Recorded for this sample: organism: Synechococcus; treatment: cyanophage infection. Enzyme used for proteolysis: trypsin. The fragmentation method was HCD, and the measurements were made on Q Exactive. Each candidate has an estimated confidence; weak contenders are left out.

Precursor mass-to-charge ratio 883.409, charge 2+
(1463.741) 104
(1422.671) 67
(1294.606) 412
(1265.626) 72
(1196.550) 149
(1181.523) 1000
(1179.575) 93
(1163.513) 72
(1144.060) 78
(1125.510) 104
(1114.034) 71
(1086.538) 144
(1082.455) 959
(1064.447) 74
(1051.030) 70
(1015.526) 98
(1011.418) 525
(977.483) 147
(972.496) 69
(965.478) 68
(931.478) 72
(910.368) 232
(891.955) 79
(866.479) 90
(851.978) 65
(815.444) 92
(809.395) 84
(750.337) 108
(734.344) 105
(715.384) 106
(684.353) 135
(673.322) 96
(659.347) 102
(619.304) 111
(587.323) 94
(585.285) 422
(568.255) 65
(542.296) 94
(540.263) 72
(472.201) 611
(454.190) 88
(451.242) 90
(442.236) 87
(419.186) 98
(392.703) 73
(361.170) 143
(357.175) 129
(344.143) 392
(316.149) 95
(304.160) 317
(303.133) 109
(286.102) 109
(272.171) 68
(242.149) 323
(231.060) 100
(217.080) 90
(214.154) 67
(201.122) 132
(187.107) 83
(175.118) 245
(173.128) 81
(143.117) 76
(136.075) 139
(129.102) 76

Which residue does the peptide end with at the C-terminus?
Arginine, symbol R.

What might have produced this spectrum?
DDLQIVATC[Carbamidomethyl]MSLDER 99%

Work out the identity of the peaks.
internal SL-CO (173.128); y1 (175.118); internal SL (201.122); internal LQ-CO (214.154); b2 (231.060); internal LQ (242.149); y2 (304.160); a3 (316.149); b3 (344.143); internal DLQ (357.175); y3 (419.186); b4-H2O (454.190); b4 (472.201); b5-NH3 (568.255); b5 (585.285); y5 (619.304); b6 (684.353); y6 (750.337); y7 (910.368); y8 (1011.418); y9-H2O (1064.447); y9 (1082.455); y10-H2O (1163.513); y10 (1181.523); y11 (1294.606); y12 (1422.671)